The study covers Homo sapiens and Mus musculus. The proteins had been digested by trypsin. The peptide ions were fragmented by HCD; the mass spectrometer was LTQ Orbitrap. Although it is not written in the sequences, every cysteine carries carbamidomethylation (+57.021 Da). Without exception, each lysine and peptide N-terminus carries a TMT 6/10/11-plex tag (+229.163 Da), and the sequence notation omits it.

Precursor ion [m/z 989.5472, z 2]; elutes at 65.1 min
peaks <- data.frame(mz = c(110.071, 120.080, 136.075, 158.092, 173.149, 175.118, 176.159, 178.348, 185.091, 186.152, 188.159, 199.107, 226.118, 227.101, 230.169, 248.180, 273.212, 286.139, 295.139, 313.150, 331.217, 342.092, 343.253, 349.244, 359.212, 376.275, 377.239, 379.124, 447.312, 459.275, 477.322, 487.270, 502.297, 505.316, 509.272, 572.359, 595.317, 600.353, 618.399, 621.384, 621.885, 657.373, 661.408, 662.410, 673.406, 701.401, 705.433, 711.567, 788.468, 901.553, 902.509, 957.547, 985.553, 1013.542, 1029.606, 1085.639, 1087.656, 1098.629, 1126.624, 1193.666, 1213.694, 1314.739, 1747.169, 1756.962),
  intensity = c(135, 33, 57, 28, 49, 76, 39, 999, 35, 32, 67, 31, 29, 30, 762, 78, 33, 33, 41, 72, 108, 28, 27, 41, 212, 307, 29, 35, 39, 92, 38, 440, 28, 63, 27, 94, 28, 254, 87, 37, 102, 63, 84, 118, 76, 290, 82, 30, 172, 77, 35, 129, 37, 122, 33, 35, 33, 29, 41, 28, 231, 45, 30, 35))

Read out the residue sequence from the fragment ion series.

The neutral mass of the precursor (m/z 989.5472, 2+) is 1977.080 Da.

y series | from C-terminus | start H2O + H+ (19.018):
y1 376.275: +357.257 = K(+229.16)
y2 505.316: +129.041 = E
y3 618.399: +113.083 = L/I
y4 705.433: +87.034 = S
Between the last y ion and the whole peptide (MH+): 1272.65 = a gap, not read here

The b ions, taken from the N-terminus, build up from a proton (1.007):
b1 359.212: +358.205 = E with the terminal +229.16
b2 487.270: +128.058 = Q
b3 600.353: +113.083 = L/I
b4 701.401: +101.048 = T
b? 1013.542: +312.141 = a gap, not read here
b? 1126.624: +113.082 = L/I

Between the cleavages of b 1126.624 and y 705.433, by the precursor mass: 147.04 = M(+15.99)

So far the sequence reads EQLT(312.141 Da)LM[Oxidation]SLEK, with masses in place of the unread parts. Any L could be I.

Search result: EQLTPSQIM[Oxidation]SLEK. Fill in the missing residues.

312.141: PSQ, 312.143 by calculation
The peptide's calculated mass is 1977.086 Da.

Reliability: 99%
Identified fragments: [(376.275, "y1"), (505.316, "y2"), (618.399, "y3"), (705.433, "y4"), (359.212, "b1"), (487.270, "b2"), (600.353, "b3"), (701.401, "b4"), (1013.542, "b7"), (1126.624, "b8"), (788.468, "y5-CH4SO"), (901.553, "y6-CH4SO"), (1029.606, "y7-CH4SO"), (1213.694, "y9-CH4SO"), (1314.739, "y10-CH4SO"), (331.217, "a1"), (459.275, "a2"), (572.359, "a3"), (673.406, "a4"), (985.553, "a7"), (1098.629, "a8"), (957.547, "precursor-CH4SO^2"), (286.139, "internal-TPS"), (295.139, "internal-PSQ-H2O"), (313.150, "internal-PSQ"), (230.169, "tag ion")]